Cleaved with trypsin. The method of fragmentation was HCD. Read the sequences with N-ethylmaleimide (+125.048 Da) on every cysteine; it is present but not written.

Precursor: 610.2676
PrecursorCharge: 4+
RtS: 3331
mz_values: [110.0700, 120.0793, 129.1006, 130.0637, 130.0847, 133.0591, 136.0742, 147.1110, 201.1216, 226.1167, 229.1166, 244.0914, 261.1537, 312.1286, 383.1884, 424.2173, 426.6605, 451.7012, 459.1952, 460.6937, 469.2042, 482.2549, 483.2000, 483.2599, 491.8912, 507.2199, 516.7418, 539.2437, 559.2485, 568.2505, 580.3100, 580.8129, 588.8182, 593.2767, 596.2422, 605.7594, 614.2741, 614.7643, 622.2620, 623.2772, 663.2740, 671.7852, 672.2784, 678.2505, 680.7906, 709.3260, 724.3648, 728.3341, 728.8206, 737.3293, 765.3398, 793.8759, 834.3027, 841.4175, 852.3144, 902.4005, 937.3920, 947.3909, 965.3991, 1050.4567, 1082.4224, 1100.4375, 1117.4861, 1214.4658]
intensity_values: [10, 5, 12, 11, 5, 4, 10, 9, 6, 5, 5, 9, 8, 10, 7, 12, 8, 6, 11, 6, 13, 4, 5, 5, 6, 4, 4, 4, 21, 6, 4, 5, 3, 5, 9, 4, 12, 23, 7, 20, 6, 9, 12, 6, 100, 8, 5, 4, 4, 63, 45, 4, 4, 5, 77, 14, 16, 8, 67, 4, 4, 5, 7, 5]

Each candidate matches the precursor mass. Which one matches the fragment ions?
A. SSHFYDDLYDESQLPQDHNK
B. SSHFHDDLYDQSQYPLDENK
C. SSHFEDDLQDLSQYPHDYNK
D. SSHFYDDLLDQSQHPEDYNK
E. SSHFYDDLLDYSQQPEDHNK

D: SSHFYDDLLDQSQHPEDYNK. Matched b and y fragment ions: 12 for A, 4 for B, 7 for C, 22 for D and 14 for E.

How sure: confident, 99%
Labelled peaks: 110.0700 H immonium | 120.0793 F immonium | 129.1006 y1-H2O | 130.0847 y1-NH3 | 136.0742 Y immonium | 147.1110 y1 | 201.1216 int(DL-CO) | 229.1166 int(DL) | 244.0914 int(DQ) | 261.1537 y2 | 312.1286 b3 | 424.2173 y3 | 426.6605 b7^2+ | 451.7012 y7^2+ | 459.1952 b4 | 483.2000 b8^2+ | 491.8912 y12^3+ | 507.2199 y8-NH3^2+ | 539.2437 y4 | 559.2485 y9^2+ | 605.7594 p-H2O^4+ | 614.2741 y10-H2O^2+ | 614.7643 y10-NH3^2+ | 622.2620 b5 | 623.2772 y10^2+ | 671.7852 y11-H2O^2+ | 672.2784 b17^3+ | 680.7906 y11^2+ | 728.3341 y12-H2O^2+ | 728.8206 y12-NH3^2+ | 737.3293 y12^2+ | 765.3398 y6 | 793.8759 y13^2+ | 834.3027 b7-H2O | 852.3144 b7 | 902.4005 y7 | 947.3909 b8-H2O | 965.3991 b8 | 1117.4861 y9